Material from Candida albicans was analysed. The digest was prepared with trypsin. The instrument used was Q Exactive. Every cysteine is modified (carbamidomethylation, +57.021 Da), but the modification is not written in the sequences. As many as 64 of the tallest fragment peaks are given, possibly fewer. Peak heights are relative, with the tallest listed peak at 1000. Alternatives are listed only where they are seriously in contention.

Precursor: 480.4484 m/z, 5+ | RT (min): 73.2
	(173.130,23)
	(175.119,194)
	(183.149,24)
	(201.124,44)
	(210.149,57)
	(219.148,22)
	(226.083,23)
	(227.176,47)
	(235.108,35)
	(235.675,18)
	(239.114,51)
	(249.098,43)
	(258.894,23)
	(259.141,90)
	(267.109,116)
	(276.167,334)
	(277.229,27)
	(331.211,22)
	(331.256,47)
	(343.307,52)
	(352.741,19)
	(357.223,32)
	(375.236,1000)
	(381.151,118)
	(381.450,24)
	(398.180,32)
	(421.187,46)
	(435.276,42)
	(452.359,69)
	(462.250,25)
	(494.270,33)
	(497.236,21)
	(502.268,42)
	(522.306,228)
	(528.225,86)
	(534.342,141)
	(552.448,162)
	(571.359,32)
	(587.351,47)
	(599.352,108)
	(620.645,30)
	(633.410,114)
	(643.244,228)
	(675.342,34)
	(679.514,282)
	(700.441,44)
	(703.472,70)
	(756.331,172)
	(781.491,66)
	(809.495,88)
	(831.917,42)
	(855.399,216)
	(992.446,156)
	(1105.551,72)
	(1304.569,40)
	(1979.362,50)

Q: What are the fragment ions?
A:
ion	m/z
y1	175.119
y2	276.167
y3	375.236
y4	522.306
b2	267.109
b4	381.151
b5	528.225
b6	643.244
b7	756.331
b8	855.399
b9	992.446
b10	1105.551
b18 3+	675.342
y2-NH3	259.141
y3-H2O	357.223
b2-H2O	249.098
a2	239.114
int VT-CO	173.130
int VT	201.124
int HIKD	494.270

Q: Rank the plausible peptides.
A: HEGGFDLVHIKDALENTFVTR (99%)
Probable co-eluting peptide: LRESLPLVVFLR (3+, m/z 481.30): y4 534.342, b5 599.352, y5 633.410, b7 809.495